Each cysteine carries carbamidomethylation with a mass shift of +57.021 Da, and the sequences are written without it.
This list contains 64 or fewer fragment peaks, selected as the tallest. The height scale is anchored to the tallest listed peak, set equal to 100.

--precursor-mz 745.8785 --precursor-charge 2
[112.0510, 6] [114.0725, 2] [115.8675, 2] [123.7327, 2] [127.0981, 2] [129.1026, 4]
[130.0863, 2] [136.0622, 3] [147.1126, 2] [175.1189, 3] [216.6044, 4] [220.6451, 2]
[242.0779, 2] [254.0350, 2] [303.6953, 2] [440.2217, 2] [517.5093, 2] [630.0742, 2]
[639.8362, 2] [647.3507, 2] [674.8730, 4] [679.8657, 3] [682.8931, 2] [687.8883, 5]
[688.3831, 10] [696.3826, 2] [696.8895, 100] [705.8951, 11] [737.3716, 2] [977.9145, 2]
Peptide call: unknown
Precursor neutral mass: 1489.742 Da

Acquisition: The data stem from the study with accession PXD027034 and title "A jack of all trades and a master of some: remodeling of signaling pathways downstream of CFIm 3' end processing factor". Source organism: Homo sapiens. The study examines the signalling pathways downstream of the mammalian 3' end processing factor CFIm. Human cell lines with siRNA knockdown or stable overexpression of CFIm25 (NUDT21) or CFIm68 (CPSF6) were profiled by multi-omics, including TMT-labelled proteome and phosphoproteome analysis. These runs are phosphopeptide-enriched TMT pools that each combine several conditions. Sample conditions: material: cultured cells (cell line). MS instrument: Q Exactive HF.